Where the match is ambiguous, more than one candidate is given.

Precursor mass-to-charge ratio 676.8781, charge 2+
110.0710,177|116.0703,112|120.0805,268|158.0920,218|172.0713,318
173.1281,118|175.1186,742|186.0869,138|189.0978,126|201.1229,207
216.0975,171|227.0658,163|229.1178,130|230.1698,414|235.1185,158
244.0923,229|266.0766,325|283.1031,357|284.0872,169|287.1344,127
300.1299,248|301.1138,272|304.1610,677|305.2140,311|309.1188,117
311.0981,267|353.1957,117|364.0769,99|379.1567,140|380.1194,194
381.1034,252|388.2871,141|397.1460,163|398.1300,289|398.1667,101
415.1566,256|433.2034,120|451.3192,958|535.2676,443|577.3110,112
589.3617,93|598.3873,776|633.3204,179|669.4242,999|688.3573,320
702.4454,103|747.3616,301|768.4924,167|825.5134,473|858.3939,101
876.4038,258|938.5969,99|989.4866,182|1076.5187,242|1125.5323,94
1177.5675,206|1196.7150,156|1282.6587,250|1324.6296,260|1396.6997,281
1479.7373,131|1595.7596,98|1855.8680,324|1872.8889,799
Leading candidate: NGQDLGVAFK(+304.21)
Posterior probability: 99%
Mods: a TMTpro tag on K10; Mass error: -0.3 ppm; Backbone bonds with an ion: 8 of 9; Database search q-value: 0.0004; Protein: Heterogeneous nuclear ribonucleoprotein U (Hnrnpu, Q8VEK3); Taxon: Mus musculus
What each peak is:
y1 +K(+304.21): 451.3192
y2 +F: 598.3873
y3 +A: 669.4242
y4 +V: 768.4924
y5 +G: 825.5134
y6 +L: 938.5969
b2 +NG: 172.0713
b3 +Q: 300.1299
b4 +D: 415.1566
b3-NH3: 283.1031
b4-H2O: 397.1460
b4-NH3: 398.1300
internal GQD: 301.1138
imm F: 120.0805
whole tag: 305.2140

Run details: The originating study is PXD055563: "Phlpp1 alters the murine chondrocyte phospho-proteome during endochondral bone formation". Species sampled: Mus musculus. The sample: material: chondrocytes; extract: total protein (unenriched); fraction: 10. Peptides were produced with trypsin as the protease. For these measurements the instrument was Orbitrap Fusion Lumos.